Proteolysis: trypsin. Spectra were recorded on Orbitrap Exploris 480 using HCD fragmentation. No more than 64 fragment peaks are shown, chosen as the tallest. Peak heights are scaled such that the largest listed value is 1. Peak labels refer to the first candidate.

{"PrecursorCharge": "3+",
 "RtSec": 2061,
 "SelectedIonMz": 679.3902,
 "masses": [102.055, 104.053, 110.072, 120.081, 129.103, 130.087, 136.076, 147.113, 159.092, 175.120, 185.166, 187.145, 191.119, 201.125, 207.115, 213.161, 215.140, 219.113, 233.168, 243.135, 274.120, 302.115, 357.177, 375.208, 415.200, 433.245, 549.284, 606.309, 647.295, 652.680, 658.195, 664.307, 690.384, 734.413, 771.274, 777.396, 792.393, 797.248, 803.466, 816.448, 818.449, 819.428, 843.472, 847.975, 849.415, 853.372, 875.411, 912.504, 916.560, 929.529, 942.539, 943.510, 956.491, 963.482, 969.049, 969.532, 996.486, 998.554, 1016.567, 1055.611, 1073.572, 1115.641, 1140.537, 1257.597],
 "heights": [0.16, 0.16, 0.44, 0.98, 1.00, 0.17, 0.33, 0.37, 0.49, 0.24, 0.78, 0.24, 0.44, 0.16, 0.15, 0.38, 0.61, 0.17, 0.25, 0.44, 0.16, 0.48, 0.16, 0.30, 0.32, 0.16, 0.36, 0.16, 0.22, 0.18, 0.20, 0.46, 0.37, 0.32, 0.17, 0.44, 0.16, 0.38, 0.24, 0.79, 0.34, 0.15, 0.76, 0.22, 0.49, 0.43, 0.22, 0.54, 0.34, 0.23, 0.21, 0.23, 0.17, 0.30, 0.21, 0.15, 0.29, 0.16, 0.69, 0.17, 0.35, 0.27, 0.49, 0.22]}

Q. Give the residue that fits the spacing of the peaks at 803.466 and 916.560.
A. The match is leucine or isoleucine (L/I): gap 113.094, residue mass 113.084.

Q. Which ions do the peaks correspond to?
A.
y1 147.113
y4 433.245
y7 690.384
y8 803.466
y9 916.560
y14++ 734.413
y16++ 847.975
y17++ 912.504
y18++ 969.049
b2 213.161
y1-H2O 129.103
y1-NH3 130.087
y2-NH3 201.125
a2 185.166
int(LEN) 357.177
imm(E) 102.055
imm(H) 110.072

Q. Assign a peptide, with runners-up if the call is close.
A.
1) VLENIVSDHILIGSITNAK: 99%
Likely interfering peptide: ELVSLGQELELK (2+, m/z 679.39): b2 243.135, y7 816.448, b9 969.532, y9 1016.567, y10 1115.641